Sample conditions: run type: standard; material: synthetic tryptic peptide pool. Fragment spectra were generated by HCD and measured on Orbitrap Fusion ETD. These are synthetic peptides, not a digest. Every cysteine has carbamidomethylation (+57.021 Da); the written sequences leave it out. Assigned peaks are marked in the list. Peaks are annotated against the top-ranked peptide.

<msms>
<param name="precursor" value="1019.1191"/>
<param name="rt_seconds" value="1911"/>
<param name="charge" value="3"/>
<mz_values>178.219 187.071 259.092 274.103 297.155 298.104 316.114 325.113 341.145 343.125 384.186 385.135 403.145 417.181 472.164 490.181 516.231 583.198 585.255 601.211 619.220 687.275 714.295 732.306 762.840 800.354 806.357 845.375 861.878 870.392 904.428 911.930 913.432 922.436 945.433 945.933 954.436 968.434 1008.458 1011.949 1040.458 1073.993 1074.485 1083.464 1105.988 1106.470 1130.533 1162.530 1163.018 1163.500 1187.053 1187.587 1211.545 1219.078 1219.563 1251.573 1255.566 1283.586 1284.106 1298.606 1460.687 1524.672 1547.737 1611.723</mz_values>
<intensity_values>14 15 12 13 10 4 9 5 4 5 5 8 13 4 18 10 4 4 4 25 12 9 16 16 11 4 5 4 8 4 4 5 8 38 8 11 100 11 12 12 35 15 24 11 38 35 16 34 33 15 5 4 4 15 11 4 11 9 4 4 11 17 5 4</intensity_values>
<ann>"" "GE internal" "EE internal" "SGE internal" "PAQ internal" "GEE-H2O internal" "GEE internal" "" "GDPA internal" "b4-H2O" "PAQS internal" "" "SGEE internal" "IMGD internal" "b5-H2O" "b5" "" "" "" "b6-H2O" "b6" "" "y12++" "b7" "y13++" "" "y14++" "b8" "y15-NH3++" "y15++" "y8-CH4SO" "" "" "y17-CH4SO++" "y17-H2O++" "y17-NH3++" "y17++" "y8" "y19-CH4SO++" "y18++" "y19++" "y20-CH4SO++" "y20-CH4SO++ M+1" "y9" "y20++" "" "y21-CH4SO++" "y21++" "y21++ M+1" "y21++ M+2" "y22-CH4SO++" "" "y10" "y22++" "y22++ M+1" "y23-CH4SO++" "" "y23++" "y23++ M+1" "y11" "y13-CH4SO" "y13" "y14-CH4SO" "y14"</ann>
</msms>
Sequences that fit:
#1 ESSGEEIIMGDPAQSPESKDSTEM(ox)SLER, probability 99%
Modified residues: oxidation on M24
Calculated monoisotopic mass: 3054.3282 Da
Backbone bonds with an ion: 15 of 27
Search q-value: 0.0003
Order not fixed by the main ion series: E1-E5, P12-A13, S21-R28